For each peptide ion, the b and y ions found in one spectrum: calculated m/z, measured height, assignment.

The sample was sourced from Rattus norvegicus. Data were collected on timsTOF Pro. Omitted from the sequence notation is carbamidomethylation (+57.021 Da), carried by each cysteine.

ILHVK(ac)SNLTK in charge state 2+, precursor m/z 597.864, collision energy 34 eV
<peaks>
1. 248.160 | 55 <y2>
2. 361.245 | 100 <y3>
3. 364.234 | 46 <b3>
4. 463.303 | 42 <b4>
5. 475.287 | 45 <y4>
6. 633.408 | 43 <b5>
7. 732.425 | 52 <y6>
8. 831.493 | 74 <y7>
9. 834.483 | 53 <b7>
10. 947.567 | 24 <b8>
11. 968.552 | 50 <y8>
12. 1048.615 | 41 <b9>
13. 1081.636 | 43 <y9>
</peaks>

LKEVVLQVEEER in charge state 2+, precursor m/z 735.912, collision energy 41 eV
<peaks>
1. 242.186 | 50 <b2>
2. 304.162 | 62 <y2>
3. 371.229 | 100 <b3>
4. 470.297 | 36 <b4>
5. 810.508 | 13 <b7>
6. 1001.526 | 42 <y8>
7. 1100.595 | 66 <y9>
8. 1167.662 | 30 <b10>
9. 1229.637 | 41 <y10>
</peaks>

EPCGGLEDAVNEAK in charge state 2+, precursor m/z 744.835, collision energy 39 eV
<peaks>
1. 218.150 | 100 <y2>
2. 347.193 | 68 <y3>
3. 461.235 | 59 <y4>
4. 501.176 | 77 <b5>
5. 560.304 | 54 <y5>
6. 631.341 | 54 <y6>
7. 746.368 | 68 <y7>
8. 858.330 | 47 <b8>
9. 875.411 | 61 <y8>
10. 929.367 | 36 <b9>
11. 988.495 | 26 <y9>
12. 1045.516 | 35 <y10>
13. 1102.537 | 36 <y11>
14. 1262.568 | 92 <y12>
</peaks>